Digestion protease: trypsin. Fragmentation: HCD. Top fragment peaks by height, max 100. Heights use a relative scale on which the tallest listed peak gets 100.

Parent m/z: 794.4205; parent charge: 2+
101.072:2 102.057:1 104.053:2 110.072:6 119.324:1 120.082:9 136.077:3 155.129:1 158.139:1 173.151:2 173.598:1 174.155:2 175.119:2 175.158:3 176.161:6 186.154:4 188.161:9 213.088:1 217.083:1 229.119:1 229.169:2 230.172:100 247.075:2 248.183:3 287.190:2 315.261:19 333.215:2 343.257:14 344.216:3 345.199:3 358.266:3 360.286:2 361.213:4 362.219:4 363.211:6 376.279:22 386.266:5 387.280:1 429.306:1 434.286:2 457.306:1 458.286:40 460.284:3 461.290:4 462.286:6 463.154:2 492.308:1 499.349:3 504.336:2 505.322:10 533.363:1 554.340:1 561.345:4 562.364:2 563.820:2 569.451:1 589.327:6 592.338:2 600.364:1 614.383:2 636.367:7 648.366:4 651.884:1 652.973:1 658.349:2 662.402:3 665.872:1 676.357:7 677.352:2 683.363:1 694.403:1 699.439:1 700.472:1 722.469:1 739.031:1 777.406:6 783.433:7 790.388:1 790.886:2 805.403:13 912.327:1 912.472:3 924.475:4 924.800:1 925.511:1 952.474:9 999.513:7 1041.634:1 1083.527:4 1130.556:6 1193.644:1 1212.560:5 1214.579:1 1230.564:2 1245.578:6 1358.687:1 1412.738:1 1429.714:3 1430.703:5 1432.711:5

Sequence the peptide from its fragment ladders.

In neutral form, the 2+ precursor at m/z 794.4205 has a mass of 1586.826 Da.

y ladder as read from the C-terminus, with water plus a proton (19.018) as the base:
y1 376.279: +357.261 = K(+229.16)
y2 505.322: +129.043 = E
y3 636.367: +131.045 = M
y4 783.433: +147.066 = F
y5 912.472: +129.039 = E
y6 999.513: +87.041 = S
y7 1130.556: +131.043 = M
y8 1245.578: +115.022 = D
Subtract the last y ion from the whole peptide (MH+): 342.26 = L/I with the terminal +229.16

We read the b series from the N-terminus, starting from a proton (1.007):
b1 343.257: +342.250 = L/I with the terminal +229.16
b2 458.286: +115.029 = D
b3 589.327: +131.041 = M
b4 676.357: +87.030 = S
b5 805.403: +129.046 = E
b6 952.474: +147.071 = F
b8 1212.560: +260.086 = possibly E + M (order not shown)
Subtract the last b ion from the whole peptide (MH+, less water): 357.26 = K(+229.16)

The peptide matched here is [TMT6plex]-IDMSEFMEK[TMT6plex]; its mass is calculated as 1586.809 Da. The steps do not tell L from I, so the letters chosen there are not shown by the ladders.

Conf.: 0.99
Assigned peaks: 376.279 y1, 505.322 y2, 636.367 y3, 783.433 y4, 912.472 y5, 999.513 y6, 1130.556 y7, 1245.578 y8, 343.257 b1, 458.286 b2, 589.327 b3, 676.357 b4, 805.403 b5, 952.474 b6, 1212.560 b8, 358.266 y1-H2O, 658.349 b4-H2O, 315.261 a1, 648.366 a4, 777.406 a5, 924.475 a6, 217.083 internal SE, 247.075 internal DM, 463.154 internal DMSE, 102.057 imm(E), 104.053 imm(M), 120.082 imm(F), 230.172 cleaved tag